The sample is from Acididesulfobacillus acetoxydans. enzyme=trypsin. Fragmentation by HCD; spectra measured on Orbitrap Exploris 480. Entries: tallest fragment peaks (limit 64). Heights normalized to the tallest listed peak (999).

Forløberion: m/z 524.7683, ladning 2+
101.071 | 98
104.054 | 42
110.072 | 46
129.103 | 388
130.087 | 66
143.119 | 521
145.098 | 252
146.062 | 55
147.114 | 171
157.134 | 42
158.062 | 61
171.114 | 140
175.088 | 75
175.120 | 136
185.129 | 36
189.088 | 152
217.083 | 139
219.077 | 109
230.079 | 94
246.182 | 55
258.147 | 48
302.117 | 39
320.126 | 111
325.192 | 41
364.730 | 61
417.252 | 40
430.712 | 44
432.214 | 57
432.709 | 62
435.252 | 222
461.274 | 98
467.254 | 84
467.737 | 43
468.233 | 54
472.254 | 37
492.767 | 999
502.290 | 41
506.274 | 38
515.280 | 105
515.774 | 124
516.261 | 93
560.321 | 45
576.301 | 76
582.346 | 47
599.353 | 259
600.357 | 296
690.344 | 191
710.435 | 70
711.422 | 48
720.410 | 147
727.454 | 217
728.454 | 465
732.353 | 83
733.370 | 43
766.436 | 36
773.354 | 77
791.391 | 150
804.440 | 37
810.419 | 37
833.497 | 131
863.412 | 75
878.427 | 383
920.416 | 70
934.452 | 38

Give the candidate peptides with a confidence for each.
1. GLSTNDSQVK (99%)

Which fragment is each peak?
y1	147.114
y2	246.182
y4	461.274
y5	576.301
y6	690.344
y7	791.391
y8	878.427
b2	171.114
b3	258.147
y1-18	129.103
y1-17	130.087
y8-18^2+	430.712
a2	143.119
parent-17^2+	516.261
imm. Q	101.071

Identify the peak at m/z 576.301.
The peak at m/z 576.301 comes from y5, that is, the last 5 residues (DSQVK), charge 1+.